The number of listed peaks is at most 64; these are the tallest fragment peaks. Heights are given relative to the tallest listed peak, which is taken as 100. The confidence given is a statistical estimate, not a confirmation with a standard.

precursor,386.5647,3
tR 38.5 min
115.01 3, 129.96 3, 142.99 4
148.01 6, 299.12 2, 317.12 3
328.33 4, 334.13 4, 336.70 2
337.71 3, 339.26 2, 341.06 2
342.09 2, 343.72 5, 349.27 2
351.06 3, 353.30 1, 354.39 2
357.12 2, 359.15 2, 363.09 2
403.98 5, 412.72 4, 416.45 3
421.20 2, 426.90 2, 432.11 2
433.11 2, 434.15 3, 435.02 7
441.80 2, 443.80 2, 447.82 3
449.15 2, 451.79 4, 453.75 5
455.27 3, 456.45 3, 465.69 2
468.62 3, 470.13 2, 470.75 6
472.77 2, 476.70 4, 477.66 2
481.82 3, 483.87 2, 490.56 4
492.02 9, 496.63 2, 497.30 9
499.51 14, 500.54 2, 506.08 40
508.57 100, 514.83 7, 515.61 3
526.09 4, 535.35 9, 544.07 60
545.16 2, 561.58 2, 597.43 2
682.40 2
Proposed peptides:
#1 AALRGKKVWE [99%]
PTMs: none; Chemical formula: C53H88N16O13; Precursor error: +0.5 ppm; Intensity explained: 59%; Bonds covered: 5 of 9; Organism: Schizosaccharomyces pombe; Observed mass: 1156.672 Da; Residues the ladder does not order: R4-V8
Fragment annotation:
115.01 3 n/a, 129.96 3 n/a, 142.99 4 b2
148.01 6 y1, 299.12 2 n/a, 317.12 3 n/a
328.33 4 n/a, 334.13 4 y2, 336.70 2 n/a
337.71 3 n/a, 339.26 2 n/a, 341.06 2 n/a
342.09 2 n/a, 343.72 5 n/a, 349.27 2 n/a
351.06 3 n/a, 353.30 1 n/a, 354.39 2 n/a
357.12 2 n/a, 359.15 2 n/a, 363.09 2 n/a
403.98 5 n/a, 412.72 4 n/a, 416.45 3 n/a
421.20 2 n/a, 426.90 2 n/a, 432.11 2 n/a
433.11 2 n/a, 434.15 3 n/a, 435.02 7 n/a
441.80 2 n/a, 443.80 2 n/a, 447.82 3 n/a
449.15 2 n/a, 451.79 4 y7^2, 453.75 5 n/a
455.27 3 n/a, 456.45 3 n/a, 465.69 2 n/a
468.62 3 n/a, 470.13 2 n/a, 470.75 6 n/a
472.77 2 n/a, 476.70 4 n/a, 477.66 2 n/a
481.82 3 n/a, 483.87 2 n/a, 490.56 4 n/a
492.02 9 n/a, 496.63 2 n/a, 497.30 9 b9-NH3^2 or b9-H2O^2
499.51 14 y8-H2O^2, 500.54 2 n/a, 506.08 40 b9^2
508.57 100 y8^2, 514.83 7 n/a, 515.61 3 n/a
526.09 4 n/a, 535.35 9 n/a, 544.07 60 y9^2
545.16 2 n/a, 561.58 2 n/a, 597.43 2 n/a
682.40 2 n/a

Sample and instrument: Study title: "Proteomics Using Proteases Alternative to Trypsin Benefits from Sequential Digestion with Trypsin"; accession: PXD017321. Sample from Schizosaccharomyces pombe OY26. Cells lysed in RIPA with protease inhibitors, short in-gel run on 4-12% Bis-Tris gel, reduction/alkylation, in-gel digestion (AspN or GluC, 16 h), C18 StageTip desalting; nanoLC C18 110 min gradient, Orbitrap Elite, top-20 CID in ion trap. Sample conditions: strain: oy26; material: whole cell lysate; extract: in-gel digest with GluC. Proteins were cut into peptides with Glu-C. Which instrument and fragmentation? LTQ Orbitrap Elite and CID. Fragments were measured at unit resolution, so match them within 0.5 m/z.